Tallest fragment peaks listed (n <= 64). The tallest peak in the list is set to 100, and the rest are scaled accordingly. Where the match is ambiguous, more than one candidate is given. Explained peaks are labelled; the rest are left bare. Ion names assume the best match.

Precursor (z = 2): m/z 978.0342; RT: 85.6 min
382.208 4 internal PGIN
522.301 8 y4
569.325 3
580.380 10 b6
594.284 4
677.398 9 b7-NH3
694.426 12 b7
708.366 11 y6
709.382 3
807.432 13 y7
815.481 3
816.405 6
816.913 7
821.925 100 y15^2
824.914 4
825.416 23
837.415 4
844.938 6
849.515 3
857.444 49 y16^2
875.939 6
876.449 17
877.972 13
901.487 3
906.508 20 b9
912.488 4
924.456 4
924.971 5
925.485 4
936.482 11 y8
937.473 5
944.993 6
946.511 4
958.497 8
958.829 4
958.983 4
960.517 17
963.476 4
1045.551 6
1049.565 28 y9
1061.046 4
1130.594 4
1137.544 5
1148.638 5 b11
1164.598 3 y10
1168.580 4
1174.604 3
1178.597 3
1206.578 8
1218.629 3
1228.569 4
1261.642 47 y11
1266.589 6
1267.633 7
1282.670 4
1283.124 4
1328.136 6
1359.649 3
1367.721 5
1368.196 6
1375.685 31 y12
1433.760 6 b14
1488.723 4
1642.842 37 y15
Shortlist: {"KLAPGINPDLEVGEFLSR": 0.99}
Mods: none
Elemental formula: C88H143N23O27
Calculated mass: 1954.0524 Da
Error: +0.8 ppm
Matched intensity: 61%
Bonds covered: 10 of 17
Measured neutral mass: 1954.054 Da

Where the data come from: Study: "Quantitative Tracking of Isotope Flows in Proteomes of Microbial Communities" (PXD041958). Recorded for this sample: organism: acid mine drainage microbial community; material: biofilm; time: time point 0; setting: laboratory bioreactor, 40 °C, aerobic. Cleaved with trypsin. Fragmentation by CID; spectra measured on LTQ Orbitrap Velos.